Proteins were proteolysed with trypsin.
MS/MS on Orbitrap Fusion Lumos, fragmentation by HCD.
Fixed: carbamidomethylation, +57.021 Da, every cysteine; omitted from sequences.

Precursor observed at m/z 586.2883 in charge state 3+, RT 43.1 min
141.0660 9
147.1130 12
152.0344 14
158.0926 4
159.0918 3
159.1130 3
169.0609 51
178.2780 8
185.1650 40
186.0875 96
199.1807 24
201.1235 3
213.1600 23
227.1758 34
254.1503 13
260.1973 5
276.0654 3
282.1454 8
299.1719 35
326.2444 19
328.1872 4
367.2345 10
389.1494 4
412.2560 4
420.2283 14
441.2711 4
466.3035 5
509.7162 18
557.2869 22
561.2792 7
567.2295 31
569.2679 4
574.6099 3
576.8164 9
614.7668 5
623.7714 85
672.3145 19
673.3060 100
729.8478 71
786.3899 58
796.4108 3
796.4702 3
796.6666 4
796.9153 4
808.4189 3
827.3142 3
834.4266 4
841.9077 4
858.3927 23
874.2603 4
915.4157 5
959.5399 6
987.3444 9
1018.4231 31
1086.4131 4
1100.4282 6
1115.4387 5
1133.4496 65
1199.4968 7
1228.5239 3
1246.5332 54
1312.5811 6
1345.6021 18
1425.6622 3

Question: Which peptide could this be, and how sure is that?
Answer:
1. GQLLVLDCWDHCIK | 0.99

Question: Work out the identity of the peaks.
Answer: {"147.1130": "y1", "158.0926": "a2", "159.0918": "W immonium", "169.0609": "b2-NH3", "185.1650": "int LV-CO", "186.0875": "b2", "199.1807": "int LL-CO", "213.1600": "int LV", "227.1758": "int LL", "260.1973": "y2", "276.0654": "int DC", "282.1454": "b3-NH3", "299.1719": "b3", "326.2444": "int LLV", "328.1872": "int VLD", "389.1494": "int LDC", "412.2560": "b4", "420.2283": "y3", "441.2711": "int LVLD", "509.7162": "y7++", "557.2869": "y4", "567.2295": "y8++", "614.7668": "y9-H2O++", "623.7714": "y9++", "672.3145": "y5", "673.3060": "y10++", "729.8478": "y11++", "786.3899": "y12++", "841.9077": "y13-NH3++", "858.3927": "y6", "1018.4231": "y7", "1115.4387": "y8-H2O", "1133.4496": "y8", "1228.5239": "y9-H2O", "1246.5332": "y9", "1345.6021": "y10"}

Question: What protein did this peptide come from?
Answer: E3 ubiquitin-protein ligase TRIM32 (TRIM32, Q13049, Homo sapiens), residues 628 to 641.

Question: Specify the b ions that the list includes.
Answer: b2, b3 and b4.